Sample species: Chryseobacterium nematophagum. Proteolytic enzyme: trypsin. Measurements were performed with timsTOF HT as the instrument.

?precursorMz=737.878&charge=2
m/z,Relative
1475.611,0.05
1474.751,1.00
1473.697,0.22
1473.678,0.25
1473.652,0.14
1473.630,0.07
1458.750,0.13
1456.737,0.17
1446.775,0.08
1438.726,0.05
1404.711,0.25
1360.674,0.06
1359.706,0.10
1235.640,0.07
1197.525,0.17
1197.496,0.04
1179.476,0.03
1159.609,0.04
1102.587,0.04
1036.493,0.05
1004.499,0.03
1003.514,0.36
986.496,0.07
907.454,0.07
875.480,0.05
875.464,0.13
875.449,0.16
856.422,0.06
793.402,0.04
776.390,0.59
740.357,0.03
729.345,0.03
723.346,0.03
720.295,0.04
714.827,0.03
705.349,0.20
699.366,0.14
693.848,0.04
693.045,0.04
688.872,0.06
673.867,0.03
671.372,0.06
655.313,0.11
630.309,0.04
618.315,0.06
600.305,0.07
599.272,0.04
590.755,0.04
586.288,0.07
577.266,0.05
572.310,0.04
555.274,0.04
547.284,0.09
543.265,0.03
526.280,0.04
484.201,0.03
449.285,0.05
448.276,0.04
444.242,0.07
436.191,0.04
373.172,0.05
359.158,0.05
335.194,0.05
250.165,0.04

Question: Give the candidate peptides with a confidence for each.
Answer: LSDGVQVASANTGQK
Certainty: very high

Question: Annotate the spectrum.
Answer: 1474.751 p, 776.390 y_8, 1003.514 y_10, 705.349 y_7, 699.366 b_7, 875.464 y_9, 547.284 y_5, 600.305 b_6, 986.496 y_10-NH3, 618.315 y_6, 671.372 a_7, 359.158 internal-SDGV, 373.172 b_4, 1102.587 y_11, 1159.609 y_12

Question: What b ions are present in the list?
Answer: b4, b6 and b7.

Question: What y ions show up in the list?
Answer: y5, y6, y7, y8, y9, y10, y11 and y12.

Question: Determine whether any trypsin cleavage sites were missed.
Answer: None present.

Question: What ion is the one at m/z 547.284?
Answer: m/z 547.284 represents y_5, namely the last 5 residues (NTGQK), charge 1+.